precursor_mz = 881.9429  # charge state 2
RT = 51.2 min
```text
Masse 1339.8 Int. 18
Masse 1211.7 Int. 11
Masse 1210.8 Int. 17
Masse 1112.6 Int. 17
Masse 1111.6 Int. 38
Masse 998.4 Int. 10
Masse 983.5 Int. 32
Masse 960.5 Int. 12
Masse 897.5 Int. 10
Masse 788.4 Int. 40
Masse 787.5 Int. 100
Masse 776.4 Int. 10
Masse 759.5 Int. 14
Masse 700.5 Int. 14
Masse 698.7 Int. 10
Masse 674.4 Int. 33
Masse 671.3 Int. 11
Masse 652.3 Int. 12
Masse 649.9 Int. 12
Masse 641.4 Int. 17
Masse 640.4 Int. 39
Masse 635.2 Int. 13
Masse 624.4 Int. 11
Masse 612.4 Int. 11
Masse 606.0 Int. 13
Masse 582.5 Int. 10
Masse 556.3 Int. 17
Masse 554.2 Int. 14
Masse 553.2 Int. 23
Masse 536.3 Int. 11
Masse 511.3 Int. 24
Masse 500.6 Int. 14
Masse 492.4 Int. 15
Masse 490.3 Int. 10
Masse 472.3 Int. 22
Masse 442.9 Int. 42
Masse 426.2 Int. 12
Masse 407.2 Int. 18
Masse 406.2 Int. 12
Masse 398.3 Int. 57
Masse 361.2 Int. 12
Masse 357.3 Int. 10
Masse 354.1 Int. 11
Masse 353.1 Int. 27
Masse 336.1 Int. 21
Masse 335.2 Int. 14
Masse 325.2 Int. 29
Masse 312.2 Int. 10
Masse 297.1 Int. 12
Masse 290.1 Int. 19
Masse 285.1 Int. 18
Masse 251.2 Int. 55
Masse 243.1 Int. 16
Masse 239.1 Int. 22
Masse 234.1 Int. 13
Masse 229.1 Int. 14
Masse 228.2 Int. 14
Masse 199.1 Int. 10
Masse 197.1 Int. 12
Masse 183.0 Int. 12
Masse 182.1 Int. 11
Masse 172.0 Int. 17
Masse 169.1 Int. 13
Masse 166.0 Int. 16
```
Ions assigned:
182.1: y1
239.1: y2
353.1: y3
553.2: y5
652.3: y6
251.2: b2
398.3: b3
511.3: b4
640.4: b5
787.5: b6
442.9: b7 2+
983.5: b8
1111.6: b9
556.3: b9 2+
1210.8: b10
606.0: b10 2+
1339.8: b11
335.2: y3-H2O
336.1: y3-NH3
406.2: y4-H2O
407.2: y4-NH3
612.4: a5
759.5: a6
641.4: b5 M+1
788.4: b6 M+1
1112.6: b9 M+1
1211.7: b10 M+1
ID: IHFIEFPVQVEANGY (prob. 99%)
Modifications: none
Chemical formula: C84H119N19O23
Theoretical neutral mass: 1761.8726 Da
Precursor mass error: -0.8 ppm
Matched intensity: 59%
Protein match: cellulase (Ccel_2162, B8I471)
Residues: 394-408
Specificity: one end was not made by the enzyme

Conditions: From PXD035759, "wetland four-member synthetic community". Cell pellets lysed in SDS/DTT buffer at 60 °C, TCA/acetone precipitation, filter-aided sample preparation with Trypsin/LysC digestion; 2D-LC-MS/MS, label-free, on an Orbitrap instrument. Sample conditions: organism: Ruminiclostridium cellulolyticum + Desulfovibrio vulgaris + Methanospirillum hungatei + Methanosaeta concilii; strain: H10 + Hildenborough + JF-1 + GP6; material: cells (quad-culture cell pellet); medium: modified VM medium with 10 g/L cellulose. The enzyme used for digestion was trypsin. Mass spectrometer LTQ Orbitrap Elite, fragmentation HCD. Fragment tolerance: 0.5 m/z.